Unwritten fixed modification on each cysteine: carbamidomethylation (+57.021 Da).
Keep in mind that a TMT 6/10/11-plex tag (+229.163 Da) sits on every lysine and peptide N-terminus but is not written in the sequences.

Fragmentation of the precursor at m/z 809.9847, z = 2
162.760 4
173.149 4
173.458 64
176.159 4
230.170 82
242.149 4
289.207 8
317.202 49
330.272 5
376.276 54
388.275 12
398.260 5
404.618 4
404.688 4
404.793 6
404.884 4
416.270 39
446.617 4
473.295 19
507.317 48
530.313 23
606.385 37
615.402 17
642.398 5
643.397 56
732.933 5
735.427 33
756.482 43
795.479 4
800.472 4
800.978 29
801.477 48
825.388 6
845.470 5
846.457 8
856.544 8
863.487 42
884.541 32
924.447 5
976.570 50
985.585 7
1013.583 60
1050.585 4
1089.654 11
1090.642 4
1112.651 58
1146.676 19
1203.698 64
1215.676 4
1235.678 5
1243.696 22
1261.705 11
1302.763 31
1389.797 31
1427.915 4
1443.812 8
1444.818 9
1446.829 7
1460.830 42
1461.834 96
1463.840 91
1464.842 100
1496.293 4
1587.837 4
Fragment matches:
ion	m/z
tag ion	230.17
y9	1203.70
b8	1013.58
b9	1112.65
b5	643.40
y1	376.28
y6	976.57
b1	317.20
y2	507.32
precursor-NH3++	801.48
b6	756.48
y5	863.49
b2	416.27
y3	606.39
y4	735.43
b7	884.54
y10	1302.76
precursor-H2O++	800.98
b4	530.31
b10	1243.70
b3	473.30
y8	1146.68
a5	615.40
a2	388.28
y7	1089.65
a1	289.21
y5-NH3	846.46
a7	856.54
a8	985.59
y5-H2O	845.47
b2-H2O	398.26
LQ internal	242.15
Likeliest peptide: SVGGLLQEVMK
Chance of being right: 0.99
Next best: n/a
Chemical formula: C66[13C]8H129N15[15N]2O20S
Backbone bonds with an ion: 10 of 10
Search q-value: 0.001
Protein's organism: Homo sapiens
Measured neutral mass: 1617.955 Da
Cleavage: one end was not made by the enzyme
Order taken from the database: none

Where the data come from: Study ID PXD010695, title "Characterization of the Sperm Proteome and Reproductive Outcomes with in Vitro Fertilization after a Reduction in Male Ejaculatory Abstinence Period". The biological source of the sample is Homo sapiens. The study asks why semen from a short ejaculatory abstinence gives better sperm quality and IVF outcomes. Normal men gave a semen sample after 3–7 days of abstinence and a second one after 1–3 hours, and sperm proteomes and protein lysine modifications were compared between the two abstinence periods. Recorded for this sample: material: sperm from semen; clinical group: normal. The protease used was trypsin. Mass spectrometer: Orbitrap Fusion. Fragmentation method: HCD.